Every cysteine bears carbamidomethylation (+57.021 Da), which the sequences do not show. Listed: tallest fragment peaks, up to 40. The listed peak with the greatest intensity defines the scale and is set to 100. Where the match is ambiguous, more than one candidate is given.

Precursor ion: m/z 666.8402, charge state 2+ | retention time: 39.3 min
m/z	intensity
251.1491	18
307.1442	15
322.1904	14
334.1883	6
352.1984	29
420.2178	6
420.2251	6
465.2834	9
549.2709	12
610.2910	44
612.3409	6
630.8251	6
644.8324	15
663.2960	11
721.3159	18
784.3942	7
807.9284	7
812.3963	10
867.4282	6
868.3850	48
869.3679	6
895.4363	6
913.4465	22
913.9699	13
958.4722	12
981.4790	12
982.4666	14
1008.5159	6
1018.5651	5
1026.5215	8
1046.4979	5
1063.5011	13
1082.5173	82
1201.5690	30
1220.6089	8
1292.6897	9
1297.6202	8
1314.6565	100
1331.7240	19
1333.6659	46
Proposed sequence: LHTLFGDELCK
P(correct): 99%
PTMs: only the fixed ones
Calculated monoisotopic mass: 1331.6544 Da
Share of listed intensity explained: 53%
Bond coverage: 8 of 10
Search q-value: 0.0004
Source protein: Albumin (ALB, P02769)
Cleavage: one end was not made by the enzyme
Order not fixed by the main ion series: G6-D7, C10-K11
What each peak is: 1082.5173 is y9 | 868.3850 is y7 | 610.2910 is y10^2 | 1201.5690 is y10-H2O | 352.1984 is b3 | 913.4465 is b8 | 721.3159 is y6 | 251.1491 is b2 | 307.1442 is y2 | 549.2709 is y4 | 981.4790 is y8 | 465.2834 is b4 | 1026.5215 is b9 | 784.3942 is b7 | 420.2251 is y3 | 1008.5159 is b9-H2O | 334.1883 is b3-H2O | 895.4363 is b8-H2O | 612.3409 is b5

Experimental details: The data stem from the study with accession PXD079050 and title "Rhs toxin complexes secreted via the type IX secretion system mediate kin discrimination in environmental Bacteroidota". This one is from Chryseobacterium nematophagum. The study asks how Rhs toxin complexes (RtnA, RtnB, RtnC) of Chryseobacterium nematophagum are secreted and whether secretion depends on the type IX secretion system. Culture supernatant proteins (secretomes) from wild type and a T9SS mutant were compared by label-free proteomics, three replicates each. The sample: material: culture supernatant (secreted proteins); time: overnight culture; extract: TCA precipitation. The protein sample was treated with trypsin for digestion. MS instrument: timsTOF HT.